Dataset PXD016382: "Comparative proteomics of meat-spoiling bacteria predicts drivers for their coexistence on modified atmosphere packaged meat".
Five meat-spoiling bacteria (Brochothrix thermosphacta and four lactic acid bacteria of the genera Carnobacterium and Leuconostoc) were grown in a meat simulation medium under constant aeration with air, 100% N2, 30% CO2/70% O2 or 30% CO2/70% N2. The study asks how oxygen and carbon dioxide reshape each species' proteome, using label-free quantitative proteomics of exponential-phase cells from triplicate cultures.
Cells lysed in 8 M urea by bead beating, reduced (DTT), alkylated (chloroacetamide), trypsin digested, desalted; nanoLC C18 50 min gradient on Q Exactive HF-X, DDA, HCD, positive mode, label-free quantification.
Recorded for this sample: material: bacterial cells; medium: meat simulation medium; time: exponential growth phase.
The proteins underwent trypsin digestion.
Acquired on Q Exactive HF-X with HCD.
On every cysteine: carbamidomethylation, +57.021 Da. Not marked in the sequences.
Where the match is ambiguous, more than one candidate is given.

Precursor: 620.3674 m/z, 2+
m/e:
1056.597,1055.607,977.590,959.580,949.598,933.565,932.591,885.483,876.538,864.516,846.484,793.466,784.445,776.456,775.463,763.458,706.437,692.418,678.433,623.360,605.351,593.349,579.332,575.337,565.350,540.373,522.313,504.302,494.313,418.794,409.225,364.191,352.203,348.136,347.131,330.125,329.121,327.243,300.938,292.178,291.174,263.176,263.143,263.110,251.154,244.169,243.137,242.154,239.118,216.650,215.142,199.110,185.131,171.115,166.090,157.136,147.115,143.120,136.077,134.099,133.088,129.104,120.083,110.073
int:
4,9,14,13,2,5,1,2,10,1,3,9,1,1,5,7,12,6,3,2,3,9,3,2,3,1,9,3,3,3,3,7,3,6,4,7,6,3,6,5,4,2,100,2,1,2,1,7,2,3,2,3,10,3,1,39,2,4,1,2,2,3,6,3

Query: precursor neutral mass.
It is 1238.720 Da, since (m/z − 1.00728) × 2 gives that value.

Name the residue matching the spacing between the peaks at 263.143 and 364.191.
They sit 101.048 apart, and that matches threonine (T) (residue mass 101.048).

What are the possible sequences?
AIGITHIGLTPF [very high]

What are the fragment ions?
Imm-H	110.07
Imm-F	120.08
internal IG-CO	143.12
a2+	157.14
y1+	166.09
internal IG	171.12
b2+	185.13
internal TP	199.11
internal IT	215.14
internal TH	239.12
b3+	242.15
internal HI	251.15
y2+	263.14
internal ITH	352.20
y3+	364.19
internal GITH	409.23
a6+	565.35
b6-H2O+	575.34
b6+	593.35
b7+	706.44
b8+	763.46
y7+	784.45
b9+	876.54
a10+	949.60
b10-H2O+	959.58
b10+	977.59
y10+	1055.61